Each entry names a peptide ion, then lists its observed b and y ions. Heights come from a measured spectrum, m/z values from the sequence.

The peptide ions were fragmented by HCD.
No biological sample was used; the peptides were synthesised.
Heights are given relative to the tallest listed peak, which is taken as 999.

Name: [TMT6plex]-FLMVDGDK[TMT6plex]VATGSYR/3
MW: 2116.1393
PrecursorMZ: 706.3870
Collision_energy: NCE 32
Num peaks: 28
175.119 230 y1
338.182 10 y2
377.239 160 b1
425.214 10 y3
482.236 30 y4
490.323 150 b2
555.827 689 y8(2+)
583.283 40 y5
613.341 20 y9(2+)
621.363 150 b3
641.851 999 y10(2+)
654.321 80 y6
682.886 130 b8(2+)
699.365 90 y11(2+)
720.432 60 b4
732.420 160 b9(2+)
748.899 80 y12(2+)
753.389 50 y7
767.939 120 b10(2+)
814.419 170 y13(2+)
818.463 60 b11(2+)
835.459 390 b5
846.973 50 b12(2+)
870.961 220 y14(2+)
890.489 120 b13(2+)
972.021 160 b14(2+)
1007.507 190 b7
1496.791 10 y12

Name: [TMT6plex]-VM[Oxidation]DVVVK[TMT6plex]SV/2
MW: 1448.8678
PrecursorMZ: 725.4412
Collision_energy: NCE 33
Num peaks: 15
329.239 999 b1
430.294 50 y6(2+)
476.274 140 b2
562.376 470 y3
591.301 669 b3
623.386 719 b7(2+)
661.445 440 y4
666.902 430 b8(2+)
690.369 220 b4
760.513 400 y5
789.438 250 b5
859.581 769 y6
888.506 160 b6
974.608 180 y7
1121.644 180 y8

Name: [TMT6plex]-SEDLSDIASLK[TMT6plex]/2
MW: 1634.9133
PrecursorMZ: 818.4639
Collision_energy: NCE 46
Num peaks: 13
317.202 250 b1
376.276 300 y1
446.245 230 b2
489.360 90 y2
561.272 999 b3
576.392 90 y3
647.429 70 y4
674.356 120 b4
760.513 30 y5
761.388 80 b5
876.415 549 b6
989.499 50 b7
1060.536 30 b8

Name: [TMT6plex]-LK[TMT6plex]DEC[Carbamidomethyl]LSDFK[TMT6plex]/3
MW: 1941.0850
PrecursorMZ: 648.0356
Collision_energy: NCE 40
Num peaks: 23
343.254 180 b1
350.760 70 b2(2+)
376.276 360 y1
408.273 999 b3(2+)
472.794 310 b4(2+)
523.344 959 y2
552.810 410 b5(2+)
609.352 120 b6(2+)
638.371 230 y3
652.868 60 b7(2+)
700.512 30 b2
710.381 480 b8(2+)
725.403 509 y4
800.426 90 y9(2+)
815.539 150 b3
838.487 150 y5
944.582 60 b4
998.518 130 y6
1104.612 70 b5
1127.560 170 y7
1217.696 30 b6
1242.587 100 y8
1419.755 90 b8

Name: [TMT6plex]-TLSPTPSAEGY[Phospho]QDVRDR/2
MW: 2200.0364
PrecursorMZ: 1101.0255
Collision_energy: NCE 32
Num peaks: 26
175.119 679 y1
290.146 90 y2
331.218 410 b1
444.302 569 b2
446.247 50 y3
531.334 999 b3
545.315 490 y4
660.342 70 y5
729.434 450 b5
736.812 110 y12(2+)
787.336 50 y13(2+)
835.862 120 y14(2+)
879.378 100 y15(2+)
913.519 70 b7
935.920 50 y16(2+)
984.556 50 b8
1013.970 549 b16(2+)
1088.452 220 y8
1113.599 230 b9
1170.620 40 b10
1217.495 50 y9
1472.617 220 y12
1656.736 250 b13
1670.717 220 y14
1757.749 90 y15
1870.833 50 y16

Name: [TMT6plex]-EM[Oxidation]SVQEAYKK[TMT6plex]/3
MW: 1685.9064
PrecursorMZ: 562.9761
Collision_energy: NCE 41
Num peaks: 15
252.689 90 y2(2+)
334.221 60 y3(2+)
359.213 160 b1
369.739 30 y4(2+)
376.276 999 y1
434.260 10 y5(2+)
504.371 519 y2
506.248 140 b2
593.280 260 b3
667.434 250 y3
692.349 130 b4
738.471 130 y4
820.407 60 b5
867.514 60 y5
949.450 30 b6

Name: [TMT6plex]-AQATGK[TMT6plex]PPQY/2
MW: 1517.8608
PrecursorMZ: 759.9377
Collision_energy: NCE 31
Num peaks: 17
301.207 200 b1
407.193 80 y3
429.266 210 b2
500.303 140 b3
504.245 999 y4
508.319 589 b6(2+)
556.845 160 b7(2+)
601.351 140 b4
605.371 20 b8(2+)
658.372 70 b5
669.401 559 b9(2+)
861.503 200 y5
918.525 140 y6
1015.630 599 b6
1019.572 180 y7
1090.609 140 y8
1218.668 130 y9

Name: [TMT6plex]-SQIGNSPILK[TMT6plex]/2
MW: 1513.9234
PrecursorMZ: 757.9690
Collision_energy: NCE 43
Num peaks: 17
317.202 639 b1
376.276 699 y1
445.261 999 b2
489.360 440 y2
558.345 240 b3
602.444 40 y3
615.366 190 b4
699.497 340 y4
729.409 310 b5
786.529 90 y5
816.441 200 b6
900.572 20 y6
913.494 30 b7
957.593 80 y7
1026.578 60 b8
1070.677 20 y8
1139.662 20 b9

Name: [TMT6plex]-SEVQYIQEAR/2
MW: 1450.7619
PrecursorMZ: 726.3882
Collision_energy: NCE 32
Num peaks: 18
175.119 519 y1
246.156 999 y2
317.202 200 b1
375.199 60 y3
446.245 480 b2
503.257 100 y4
545.313 290 b3
616.341 100 y5
673.372 629 b4
779.405 150 y6
836.435 609 b5
907.463 180 y7
949.519 330 b6
1006.532 230 y8
1077.578 150 b7
1135.574 130 y9
1206.620 240 b8
1277.657 110 b9

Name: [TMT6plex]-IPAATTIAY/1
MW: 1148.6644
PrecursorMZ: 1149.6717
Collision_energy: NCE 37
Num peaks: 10
253.118 20 y2
343.254 999 b1
440.307 90 b2
511.344 240 b3
582.381 240 b4
683.429 190 b5
784.477 240 b6
807.425 10 y8
897.561 60 b7
968.598 30 b8

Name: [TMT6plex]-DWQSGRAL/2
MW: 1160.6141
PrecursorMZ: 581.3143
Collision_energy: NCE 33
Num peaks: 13
132.102 160 y1
203.139 260 y2
345.197 879 b1
416.262 100 y4
480.248 999 b6(2+)
503.294 200 y5
515.767 280 b7(2+)
531.276 200 b2
631.352 160 y6
659.335 390 b3
746.367 180 b4
803.389 150 b5
817.432 819 y7

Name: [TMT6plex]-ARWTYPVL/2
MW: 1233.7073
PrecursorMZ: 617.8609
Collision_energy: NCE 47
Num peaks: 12
132.102 176 y1
231.170 666 y2
301.207 764 b1
328.223 372 y3
372.721 842 b4(2+)
454.253 313 b5(2+)
457.308 999 b2
491.286 78 y4
502.779 627 b6(2+)
643.388 215 b3
744.435 744 b4
907.499 294 b5

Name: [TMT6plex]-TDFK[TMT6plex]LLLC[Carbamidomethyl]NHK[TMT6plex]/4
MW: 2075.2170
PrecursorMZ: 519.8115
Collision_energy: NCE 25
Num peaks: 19
257.171 545 y2(2+)
314.192 212 y3(2+)
376.225 61 y7(3+)
376.276 999 y1
394.208 212 y4(2+)
446.245 530 b2
450.750 121 y5(2+)
475.789 484 b4(2+)
513.335 530 y2
532.331 666 b5(2+)
544.334 620 y9(3+)
567.657 242 b10(3+)
588.873 833 b6(2+)
627.378 318 y3
645.415 711 b7(2+)
725.431 318 b8(2+)
782.452 530 b9(2+)
787.408 182 y4
900.492 61 y5

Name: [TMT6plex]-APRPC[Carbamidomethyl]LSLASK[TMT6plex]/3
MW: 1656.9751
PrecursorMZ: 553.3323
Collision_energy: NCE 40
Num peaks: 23
277.684 100 b3(2+)
301.207 10 b1
326.211 230 b4(2+)
376.276 410 y1
406.226 529 b5(2+)
462.768 200 b6(2+)
463.308 719 y2
506.284 509 b7(2+)
534.345 999 y3
562.826 150 b8(2+)
598.345 110 b9(2+)
641.861 30 b10(2+)
647.429 320 y4
734.461 450 y5
811.445 140 b5
847.545 120 y6
924.529 50 b6
1007.576 50 y7
1011.561 120 b7
1104.628 40 y8
1124.645 30 b8
1195.682 30 b9
1282.714 10 b10